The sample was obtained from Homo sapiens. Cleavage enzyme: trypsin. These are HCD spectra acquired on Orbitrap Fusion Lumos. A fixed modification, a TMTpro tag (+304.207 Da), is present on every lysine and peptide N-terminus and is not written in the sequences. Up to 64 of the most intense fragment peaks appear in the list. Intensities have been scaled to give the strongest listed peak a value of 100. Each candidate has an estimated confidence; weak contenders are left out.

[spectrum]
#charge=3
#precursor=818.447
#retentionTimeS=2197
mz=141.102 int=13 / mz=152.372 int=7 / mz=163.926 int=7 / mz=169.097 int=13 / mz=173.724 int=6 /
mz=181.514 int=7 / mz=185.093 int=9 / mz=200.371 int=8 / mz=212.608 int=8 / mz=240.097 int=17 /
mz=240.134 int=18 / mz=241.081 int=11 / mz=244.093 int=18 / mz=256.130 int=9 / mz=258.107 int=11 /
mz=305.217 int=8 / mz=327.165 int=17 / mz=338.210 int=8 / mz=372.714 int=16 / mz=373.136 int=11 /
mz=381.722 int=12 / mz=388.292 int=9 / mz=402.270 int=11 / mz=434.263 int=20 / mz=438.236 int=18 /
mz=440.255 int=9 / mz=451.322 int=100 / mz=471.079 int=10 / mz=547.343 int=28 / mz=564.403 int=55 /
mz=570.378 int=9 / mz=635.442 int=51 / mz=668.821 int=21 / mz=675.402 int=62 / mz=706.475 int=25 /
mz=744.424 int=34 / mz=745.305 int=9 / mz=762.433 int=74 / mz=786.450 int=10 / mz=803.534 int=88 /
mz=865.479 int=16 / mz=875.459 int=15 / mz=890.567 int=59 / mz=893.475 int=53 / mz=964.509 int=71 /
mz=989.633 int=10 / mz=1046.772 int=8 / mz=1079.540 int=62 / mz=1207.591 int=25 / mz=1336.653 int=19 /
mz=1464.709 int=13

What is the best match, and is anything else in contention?
ELQSMADQEQVSPAAIK
Confidence in the match: high, 99%

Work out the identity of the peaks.
451.32	y1
803.53	y5
762.43	b4
964.51	b6
1079.54	b7
675.40	b3
890.57	y6
564.40	y2
893.48	b5
635.44	y3
744.42	b4-H2O
547.34	b2
1207.59	b8
706.48	y4
434.26	b1
1336.65	b9
244.09	int DQ
240.13	int PAA
327.17	int SPAA
240.10	int QE-H2O
865.48	a5
875.46	b5-H2O
141.10	int PA-CO
169.10	int PA
1464.71	b10
402.27	y5^2
373.14	int DQE
258.11	int QE
989.63	y7
256.13	int SPA
185.09	int SP
305.22	cleaved tag

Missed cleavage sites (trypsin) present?
None present.

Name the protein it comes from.
Pyrroline-5-carboxylate reductase 1, mitochondrial (PYCR1, P32322), residues 267 to 283.

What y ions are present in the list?
y1, y2, y3, y4, y5, y6 and y7.

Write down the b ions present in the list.
b1, b2, b3, b4, b5, b6, b7, b8, b9 and b10.